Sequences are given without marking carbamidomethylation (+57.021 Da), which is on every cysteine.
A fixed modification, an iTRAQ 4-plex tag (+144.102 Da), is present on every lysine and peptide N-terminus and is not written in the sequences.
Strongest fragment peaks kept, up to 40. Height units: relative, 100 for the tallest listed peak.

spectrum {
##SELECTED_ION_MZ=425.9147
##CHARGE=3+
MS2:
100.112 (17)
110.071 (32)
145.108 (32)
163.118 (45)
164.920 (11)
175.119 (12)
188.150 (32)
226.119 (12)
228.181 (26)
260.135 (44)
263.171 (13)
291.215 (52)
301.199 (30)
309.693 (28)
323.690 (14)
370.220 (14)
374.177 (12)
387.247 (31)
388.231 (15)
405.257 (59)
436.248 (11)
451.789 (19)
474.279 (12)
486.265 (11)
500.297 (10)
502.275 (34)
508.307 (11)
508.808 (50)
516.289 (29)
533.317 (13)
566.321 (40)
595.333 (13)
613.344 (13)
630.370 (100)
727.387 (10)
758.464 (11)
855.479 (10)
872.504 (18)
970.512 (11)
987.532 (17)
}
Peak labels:
- y1, 291.215
- y2, 405.257
- y3, 533.317
- y4, 630.370
- y5^2, 451.789
- y6^2, 508.808
- b1, 260.135
- b2, 374.177
- b3^2, 323.690
- b5^2, 436.248
- y2-H2O, 387.247
- y2-NH3, 388.231
- y3-NH3, 516.289
- y4-NH3, 613.344
- y6-NH3^2, 500.297
- internal-PQ, 226.119
- intact tag, 145.108
Peptide matches:
  N(+0.98)NKPQNK, probability 0.98
Molecular formula: C46[13C]9H94N15[15N]3O16
Theoretical neutral mass: 1274.7308 Da
Cleavages seen: 6 of 6
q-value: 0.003
Source protein: Disintegrin and metalloproteinase domain-containing protein 7 (Adam7, O35227)
Position in protein: 215-221
Measured neutral mass: 1274.722 Da
Residues whose order the peaks leave open: none

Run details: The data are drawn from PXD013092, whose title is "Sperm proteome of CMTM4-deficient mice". The sample material stems from Mus musculus. The proteins were cleaved with trypsin. Mass spectrometer: Q Exactive.